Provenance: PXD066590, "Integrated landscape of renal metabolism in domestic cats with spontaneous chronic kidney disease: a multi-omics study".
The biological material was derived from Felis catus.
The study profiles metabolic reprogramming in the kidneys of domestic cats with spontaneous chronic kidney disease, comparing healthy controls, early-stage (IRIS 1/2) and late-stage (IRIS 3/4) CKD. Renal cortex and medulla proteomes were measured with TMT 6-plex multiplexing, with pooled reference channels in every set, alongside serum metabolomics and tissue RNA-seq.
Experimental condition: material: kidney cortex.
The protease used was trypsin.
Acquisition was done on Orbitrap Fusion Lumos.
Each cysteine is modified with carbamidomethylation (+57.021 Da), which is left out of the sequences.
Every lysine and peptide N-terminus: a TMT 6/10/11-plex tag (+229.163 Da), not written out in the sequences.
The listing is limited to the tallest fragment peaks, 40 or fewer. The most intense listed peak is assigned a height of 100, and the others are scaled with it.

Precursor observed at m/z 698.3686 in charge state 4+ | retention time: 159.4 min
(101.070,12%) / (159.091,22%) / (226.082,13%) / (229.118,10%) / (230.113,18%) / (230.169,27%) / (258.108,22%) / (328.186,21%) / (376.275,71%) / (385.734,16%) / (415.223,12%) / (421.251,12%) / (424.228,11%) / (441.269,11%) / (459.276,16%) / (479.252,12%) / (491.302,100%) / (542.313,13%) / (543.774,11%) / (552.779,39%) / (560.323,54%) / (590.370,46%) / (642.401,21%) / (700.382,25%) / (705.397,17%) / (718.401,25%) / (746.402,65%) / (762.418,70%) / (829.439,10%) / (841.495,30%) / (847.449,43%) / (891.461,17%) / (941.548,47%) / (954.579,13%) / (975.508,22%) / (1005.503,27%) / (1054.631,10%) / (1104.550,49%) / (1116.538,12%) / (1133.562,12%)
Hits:
* AGTTWTQEIVDLIQNEGDVDK | very high, 99%
Modified residues: only the fixed ones | Molecular formula: C116[13C]8H198N28[15N]2O42 | Calculated mass: 2789.4489 Da | Error: -1.3 ppm | Bonds covered: 14 of 20 | From protein: Sulfotransferase (SULT1C4, A0ABI7VZS8) | Organism: Felis catus | Neutral mass: 2789.445 Da | Residues whose order the peaks leave open: A1-T3, I9-I13
Ion assignments: 101.070 is imm Q, 159.091 is imm W, 229.118 is int. DL, 230.113 is int. TQ, 230.169 is cleaved tag, 258.108 is int. QE, 328.186 is int. IVD, 376.275 is y1, 441.269 is b3-H2O, 459.276 is b3, 491.302 is y2, 542.313 is b4-H2O, 560.323 is b4, 590.370 is y3, 705.397 is y4, 746.402 is b5, 762.418 is y5, 829.439 is b6-H2O, 847.449 is b6, 891.461 is y6, 975.508 is b7, 1005.503 is y7, 1104.550 is b8, 1116.538 is y8-NH3, 1133.562 is y8